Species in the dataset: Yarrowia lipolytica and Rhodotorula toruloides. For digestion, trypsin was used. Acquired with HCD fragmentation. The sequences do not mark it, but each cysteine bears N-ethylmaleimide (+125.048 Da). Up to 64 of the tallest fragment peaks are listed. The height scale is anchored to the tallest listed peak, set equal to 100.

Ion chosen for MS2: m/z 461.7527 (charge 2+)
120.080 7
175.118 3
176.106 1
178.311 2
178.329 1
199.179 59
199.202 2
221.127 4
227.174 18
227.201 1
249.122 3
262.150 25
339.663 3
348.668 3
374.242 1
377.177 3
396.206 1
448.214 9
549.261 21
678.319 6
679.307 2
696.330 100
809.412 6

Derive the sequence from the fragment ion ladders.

Neutral mass 921.491 Da (precursor m/z 461.7527, 2+).

From the C-terminus, the y series, with water plus one proton (19.018) as its origin:
y1 175.118: +156.100 = R
y2 262.150: +87.032 = S
y3 377.177: +115.027 = D
y4 448.214: +71.037 = A
y5 549.261: +101.047 = T
y6 696.330: +147.069 = F
y7 809.412: +113.082 = L/I
Last y ion to MH+: 113.09 = L/I

Take a proton (1.007) as the start and read the b series from the N-terminus:
b2 227.174: +226.167 = possibly L/I + L/I
b3 374.242: +147.068 = F

Matched peptide: LIFTADSR. Calculated mass: 921.492 Da. Telling L from I takes more than these masses.

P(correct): 99%
Peak assignments: 696.330: y6; 199.179: a2; 262.150: y2; 549.261: y5; 227.174: b2; 448.214: y4; 120.080: Imm-F; 678.319: y6-H2O; 809.412: y7; 221.127: int FT-CO; 377.177: y3; 348.668: y6(2+); 339.663: y6-H2O(2+); 175.118: y1; 249.122: int FT; 679.307: y6-NH3; 396.206: y7-H2O(2+); 374.242: b3